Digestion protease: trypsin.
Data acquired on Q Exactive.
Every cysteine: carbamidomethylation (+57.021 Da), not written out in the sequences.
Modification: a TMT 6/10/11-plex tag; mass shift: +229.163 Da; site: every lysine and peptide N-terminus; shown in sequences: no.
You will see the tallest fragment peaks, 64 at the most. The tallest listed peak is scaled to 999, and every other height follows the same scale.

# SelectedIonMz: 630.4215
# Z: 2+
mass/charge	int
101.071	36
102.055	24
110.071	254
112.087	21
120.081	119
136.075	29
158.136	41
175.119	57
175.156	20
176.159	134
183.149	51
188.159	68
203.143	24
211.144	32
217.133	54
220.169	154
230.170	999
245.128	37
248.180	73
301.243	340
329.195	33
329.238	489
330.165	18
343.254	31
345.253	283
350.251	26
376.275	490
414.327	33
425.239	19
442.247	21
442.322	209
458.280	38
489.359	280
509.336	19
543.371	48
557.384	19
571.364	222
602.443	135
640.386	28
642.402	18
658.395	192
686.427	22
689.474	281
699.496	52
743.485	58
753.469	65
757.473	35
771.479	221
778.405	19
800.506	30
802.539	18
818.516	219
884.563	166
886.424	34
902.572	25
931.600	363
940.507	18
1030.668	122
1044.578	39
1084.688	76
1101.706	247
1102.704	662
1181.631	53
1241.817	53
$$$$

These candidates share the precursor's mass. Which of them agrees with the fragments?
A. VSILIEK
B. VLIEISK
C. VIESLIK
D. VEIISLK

It is C, VIESLIK. The b and y ion matches total 4 for A, 6 for B, 12 for C and 9 for D.

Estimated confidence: 0.99
Fragment matches: 102.055: E immonium; 230.170: whole tag; 301.243: a1; 329.238: b1; 330.165: IES internal; 376.275: y1; 414.327: a2; 442.322: b2; 489.359: y2; 543.371: a3; 571.364: b3; 602.443: y3; 640.386: b4-H2O; 658.395: b4; 689.474: y4; 743.485: a5; 753.469: b5-H2O; 771.479: b5; 800.506: y5-H2O; 818.516: y5; 884.563: b6; 931.600: y6